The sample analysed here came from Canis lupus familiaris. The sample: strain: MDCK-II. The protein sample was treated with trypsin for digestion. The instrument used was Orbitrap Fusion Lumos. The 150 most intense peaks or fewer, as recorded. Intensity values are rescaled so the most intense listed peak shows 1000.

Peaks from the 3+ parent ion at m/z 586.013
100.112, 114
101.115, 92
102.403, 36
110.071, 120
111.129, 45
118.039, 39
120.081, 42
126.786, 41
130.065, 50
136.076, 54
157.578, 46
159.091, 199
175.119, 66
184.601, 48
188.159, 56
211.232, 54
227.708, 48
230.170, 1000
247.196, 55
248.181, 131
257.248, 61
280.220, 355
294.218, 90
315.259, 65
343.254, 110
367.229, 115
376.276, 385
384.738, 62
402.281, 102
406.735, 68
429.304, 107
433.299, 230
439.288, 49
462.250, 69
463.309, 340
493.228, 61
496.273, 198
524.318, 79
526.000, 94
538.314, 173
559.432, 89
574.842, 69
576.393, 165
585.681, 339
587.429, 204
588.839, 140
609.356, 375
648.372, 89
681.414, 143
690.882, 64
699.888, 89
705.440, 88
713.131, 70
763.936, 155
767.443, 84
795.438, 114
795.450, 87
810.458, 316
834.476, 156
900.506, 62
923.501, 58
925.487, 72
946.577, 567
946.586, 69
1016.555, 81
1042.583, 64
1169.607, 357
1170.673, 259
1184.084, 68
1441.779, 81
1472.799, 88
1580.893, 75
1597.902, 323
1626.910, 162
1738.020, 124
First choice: [+229.1629]-K[+229.1629]PFDETFGK[+229.1629] (prob. 99%)
Modifications: a TMT 6/10/11-plex tag on the N-terminus, a TMT 6/10/11-plex tag on K1 and a TMT 6/10/11-plex tag on K9 | Theoretical neutral mass: 1755.0176 Da | Backbone bonds with an ion: 7 of 8 | Observed mass: 1755.017 Da | Order not fixed by the main ion series: P2-F3
What each peak is: [(120.081, "imm F"), (230.170, "cleaved tag"), (294.218, "b1(2+)"), (376.276, "y1"), (433.299, "y2"), (538.314, "b5(2+)"), (559.432, "a1"), (588.839, "b6(2+)"), (681.414, "y4"), (690.882, "b8(2+)"), (810.458, "y5"), (925.487, "y6"), (946.577, "b4"), (1169.607, "y8")]